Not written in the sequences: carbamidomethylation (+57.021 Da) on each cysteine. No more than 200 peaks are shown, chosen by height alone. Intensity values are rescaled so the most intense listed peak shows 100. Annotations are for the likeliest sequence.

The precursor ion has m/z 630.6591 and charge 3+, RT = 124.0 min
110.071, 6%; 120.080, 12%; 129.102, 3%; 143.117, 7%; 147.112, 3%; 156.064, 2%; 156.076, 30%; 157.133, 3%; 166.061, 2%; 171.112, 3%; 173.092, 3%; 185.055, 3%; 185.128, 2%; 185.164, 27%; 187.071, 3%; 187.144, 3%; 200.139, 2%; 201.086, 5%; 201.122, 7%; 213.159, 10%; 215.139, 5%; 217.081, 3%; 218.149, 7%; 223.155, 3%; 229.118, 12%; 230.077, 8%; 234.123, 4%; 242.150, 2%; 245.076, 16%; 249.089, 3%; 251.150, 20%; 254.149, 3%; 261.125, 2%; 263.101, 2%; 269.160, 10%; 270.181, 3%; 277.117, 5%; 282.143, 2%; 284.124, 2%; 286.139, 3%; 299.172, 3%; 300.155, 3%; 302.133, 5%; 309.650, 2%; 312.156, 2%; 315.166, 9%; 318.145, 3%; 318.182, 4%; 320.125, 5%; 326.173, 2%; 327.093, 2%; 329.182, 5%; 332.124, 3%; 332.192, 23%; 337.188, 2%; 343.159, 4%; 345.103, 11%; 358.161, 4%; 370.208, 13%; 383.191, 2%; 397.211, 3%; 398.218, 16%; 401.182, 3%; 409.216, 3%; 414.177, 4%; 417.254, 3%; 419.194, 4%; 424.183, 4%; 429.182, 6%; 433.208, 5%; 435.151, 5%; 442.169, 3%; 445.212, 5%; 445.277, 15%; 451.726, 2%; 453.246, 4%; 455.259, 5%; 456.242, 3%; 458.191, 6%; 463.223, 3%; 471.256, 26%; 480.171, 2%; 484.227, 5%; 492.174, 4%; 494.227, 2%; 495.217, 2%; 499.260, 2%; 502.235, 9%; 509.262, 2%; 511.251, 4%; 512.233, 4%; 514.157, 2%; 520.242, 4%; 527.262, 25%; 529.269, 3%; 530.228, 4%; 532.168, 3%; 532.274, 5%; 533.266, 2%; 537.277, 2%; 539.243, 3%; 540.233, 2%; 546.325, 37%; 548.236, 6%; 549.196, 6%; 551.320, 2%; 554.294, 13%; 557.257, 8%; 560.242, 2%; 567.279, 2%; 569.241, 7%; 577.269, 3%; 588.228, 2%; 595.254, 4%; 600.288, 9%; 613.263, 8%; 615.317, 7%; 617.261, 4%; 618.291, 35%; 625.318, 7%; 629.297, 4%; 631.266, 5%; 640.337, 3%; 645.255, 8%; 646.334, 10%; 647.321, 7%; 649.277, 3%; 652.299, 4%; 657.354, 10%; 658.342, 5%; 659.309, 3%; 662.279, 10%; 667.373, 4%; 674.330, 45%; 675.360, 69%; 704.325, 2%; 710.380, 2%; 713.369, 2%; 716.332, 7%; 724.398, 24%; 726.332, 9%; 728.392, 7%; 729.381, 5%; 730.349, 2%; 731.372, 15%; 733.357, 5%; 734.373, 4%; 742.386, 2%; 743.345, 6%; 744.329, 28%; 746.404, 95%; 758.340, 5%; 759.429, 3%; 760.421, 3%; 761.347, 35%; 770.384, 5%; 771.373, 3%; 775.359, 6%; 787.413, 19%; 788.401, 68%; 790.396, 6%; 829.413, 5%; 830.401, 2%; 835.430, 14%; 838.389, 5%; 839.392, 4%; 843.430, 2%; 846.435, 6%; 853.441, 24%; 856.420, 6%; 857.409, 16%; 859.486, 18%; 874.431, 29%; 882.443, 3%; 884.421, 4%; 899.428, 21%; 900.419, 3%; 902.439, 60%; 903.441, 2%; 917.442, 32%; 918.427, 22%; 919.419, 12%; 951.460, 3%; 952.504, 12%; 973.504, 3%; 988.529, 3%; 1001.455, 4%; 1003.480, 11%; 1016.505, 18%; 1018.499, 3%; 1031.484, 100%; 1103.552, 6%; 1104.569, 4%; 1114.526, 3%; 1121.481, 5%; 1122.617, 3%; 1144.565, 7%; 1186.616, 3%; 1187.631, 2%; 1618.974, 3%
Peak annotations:
147.112: y1 +K
218.149: y2 +A
332.192: y3 +N
445.277: y4 +L
546.325: y5 +T
675.360: y6 +E
746.404: y7 +A
859.486: y8 +L
988.529: y9 +E
1103.552: y10 +D
251.150: b2 +IH
398.218: b3 +F
527.262: b4 +E
674.330: b5 +F
787.413: b6 +I
902.439: b7 +D
451.726: b7++
1031.484: b8 +E
1144.565: b9 +L
129.102: y1-H2O
200.139: y2-H2O
201.122: y2-NH3
315.166: y3-NH3
657.354: y6-H2O
658.342: y6-NH3
329.182: y6-H2O++
728.392: y7-H2O
729.381: y7-NH3
884.421: b7-H2O
223.155: a2
646.334: a5
157.133: int(LA-CO)
173.092: int(AE-CO)
185.128: int(LA)
187.144: int(TL-CO)
201.086: int(AE)
215.139: int(TL)
217.081: int(DE-CO)
229.118: int(ID)
245.076: int(DE)
277.117: int(FE)
284.124: int(AET-H2O)
299.172: int(LNA)
302.133: int(AET)
358.161: int(IDE)
414.177: int(HFE)
424.183: int(FEF)
110.071: H immonium
120.080: F immonium
903.441: b7 M+1
Best match: IHFEFIDELAETLNAK (99%)
Modifications: none
Elemental formula: C87H132N20O27
Intensity explained: 41%
Bond coverage: 14 of 15
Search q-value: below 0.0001
Observed mass: 1888.955 Da
Stretches of unproven order: I1-H2

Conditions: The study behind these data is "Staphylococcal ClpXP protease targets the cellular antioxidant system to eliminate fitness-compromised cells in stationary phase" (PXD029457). Material from Staphylococcus aureus was analysed. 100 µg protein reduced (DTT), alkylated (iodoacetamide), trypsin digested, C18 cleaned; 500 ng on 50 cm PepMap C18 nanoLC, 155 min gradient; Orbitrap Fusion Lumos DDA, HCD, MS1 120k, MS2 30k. Proteolytic enzyme: trypsin. The mass spectrometer was Orbitrap Fusion Lumos.